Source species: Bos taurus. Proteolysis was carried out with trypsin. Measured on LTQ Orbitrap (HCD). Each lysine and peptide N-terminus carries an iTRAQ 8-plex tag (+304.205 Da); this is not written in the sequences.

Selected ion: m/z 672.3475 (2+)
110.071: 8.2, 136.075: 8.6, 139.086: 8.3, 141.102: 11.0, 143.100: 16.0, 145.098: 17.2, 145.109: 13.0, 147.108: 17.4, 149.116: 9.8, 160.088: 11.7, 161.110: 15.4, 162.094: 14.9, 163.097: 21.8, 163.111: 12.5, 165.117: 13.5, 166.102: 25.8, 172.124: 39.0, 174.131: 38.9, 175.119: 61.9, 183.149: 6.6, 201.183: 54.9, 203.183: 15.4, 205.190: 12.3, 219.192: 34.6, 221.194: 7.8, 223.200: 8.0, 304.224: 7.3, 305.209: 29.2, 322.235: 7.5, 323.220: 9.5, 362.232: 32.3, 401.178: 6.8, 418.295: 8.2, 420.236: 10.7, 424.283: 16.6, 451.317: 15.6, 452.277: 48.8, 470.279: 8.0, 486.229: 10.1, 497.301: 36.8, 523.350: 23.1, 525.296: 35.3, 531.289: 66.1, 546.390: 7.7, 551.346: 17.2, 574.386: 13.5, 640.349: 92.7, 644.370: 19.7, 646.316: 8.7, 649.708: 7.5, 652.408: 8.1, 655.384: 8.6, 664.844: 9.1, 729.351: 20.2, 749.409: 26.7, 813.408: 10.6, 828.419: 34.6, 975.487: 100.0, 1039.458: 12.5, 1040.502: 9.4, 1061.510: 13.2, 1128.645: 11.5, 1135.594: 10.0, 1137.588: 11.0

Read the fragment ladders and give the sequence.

The precursor m/z of 672.3475 at charge 2+ translates to a neutral mass of 1342.680 Da.

y ions in order from the C-terminus, measured from water plus a proton (19.018):
y1 175.119: +156.101 = R
y ion 531.289: +356.170 = a gap, left open
y ion 646.316: +115.027 = D
Remainder from the last y ion to MH+: 697.37 = a gap, left open

Reading from the N-terminal end, the b series starts at a proton (1.007):
b1 452.277: +451.270 = F with the terminal +304.21
b2 551.346: +99.069 = V
b4 813.408: +262.062 = a mass that would fit D + M(+15.99), or M + M

Between the cleavages of b 551.346 and y 646.316, by the precursor mass: 147.03 = M(+15.99)

The steps fix FVM[Oxidation]D[356.170]R, where a mass stands for residues that they leave open.

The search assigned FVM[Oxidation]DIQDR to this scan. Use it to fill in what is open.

Gap 356.170 -> IQD (356.170)
The peptide's calculated mass is 1342.686 Da.

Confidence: very high
Marked peaks:
ion	m/z
y1+	175.119
y4+	531.289
y5+	646.316
b1+	452.277
b2+	551.346
b4+	813.408
y3-NH3+	401.178
y6-CH4SO+	729.351
y7-CH4SO+	828.419
b4-CH4SO+	749.409
a1+	424.283
a2+	523.350
precursor-CH4SO++	640.349